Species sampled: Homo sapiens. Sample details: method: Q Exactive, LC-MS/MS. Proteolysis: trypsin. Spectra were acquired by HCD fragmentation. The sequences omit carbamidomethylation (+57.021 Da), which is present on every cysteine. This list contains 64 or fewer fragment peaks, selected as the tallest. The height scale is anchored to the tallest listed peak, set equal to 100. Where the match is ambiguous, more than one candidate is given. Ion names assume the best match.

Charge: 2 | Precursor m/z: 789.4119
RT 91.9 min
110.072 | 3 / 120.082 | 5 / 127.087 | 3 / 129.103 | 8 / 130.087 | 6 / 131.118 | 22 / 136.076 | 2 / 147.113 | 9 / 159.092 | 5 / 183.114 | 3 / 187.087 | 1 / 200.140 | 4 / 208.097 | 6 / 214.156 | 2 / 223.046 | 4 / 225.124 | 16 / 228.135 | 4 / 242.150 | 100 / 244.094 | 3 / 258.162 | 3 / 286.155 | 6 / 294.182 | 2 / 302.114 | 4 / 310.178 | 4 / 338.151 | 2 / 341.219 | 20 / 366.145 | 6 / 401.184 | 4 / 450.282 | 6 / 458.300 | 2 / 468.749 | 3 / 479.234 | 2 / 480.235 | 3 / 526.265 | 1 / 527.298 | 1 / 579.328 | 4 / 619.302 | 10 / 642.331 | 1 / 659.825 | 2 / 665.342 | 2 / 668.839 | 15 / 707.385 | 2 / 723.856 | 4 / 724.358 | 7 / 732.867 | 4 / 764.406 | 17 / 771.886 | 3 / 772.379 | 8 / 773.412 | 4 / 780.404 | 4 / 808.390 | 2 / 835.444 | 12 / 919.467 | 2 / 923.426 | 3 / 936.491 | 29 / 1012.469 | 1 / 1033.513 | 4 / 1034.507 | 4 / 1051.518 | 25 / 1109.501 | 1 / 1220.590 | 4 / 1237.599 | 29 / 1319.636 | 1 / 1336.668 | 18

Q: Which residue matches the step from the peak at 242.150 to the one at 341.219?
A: Difference 99.069, in line with valine (V) (residue mass 99.068).

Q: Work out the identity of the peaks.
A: 147.113 is y1+, 294.182 is y2+, 450.282 is y3+, 579.328 is y4+, 707.385 is y5+, 764.406 is y6+, 835.444 is y7+, 936.491 is y8+, 468.749 is y8++, 1051.518 is y9+, 526.265 is y9++, 1237.599 is y10+, 619.302 is y10++, 1336.668 is y11+, 668.839 is y11++, 732.867 is y12++, 242.150 is b2+, 341.219 is b3+, 527.298 is b4+, 642.331 is b5+, 129.103 is y1-H2O+, 130.087 is y1-NH3+, 919.467 is y8-NH3+, 1033.513 is y9-H2O+, 1319.636 is y11-NH3+, 723.856 is y12-H2O++, 724.358 is y12-NH3++, 225.124 is b2-NH3+, 214.156 is a2+, 780.404 is p-H2O++, 200.140 is QV-CO internal, 228.135 is QV internal, 258.162 is VW-CO internal, 286.155 is VW internal, 302.114 is WD internal, 401.184 is VWD internal, 120.082 is F immonium, 159.092 is W immonium

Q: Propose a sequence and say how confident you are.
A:
1. LQVWDTAGQERFK: 99%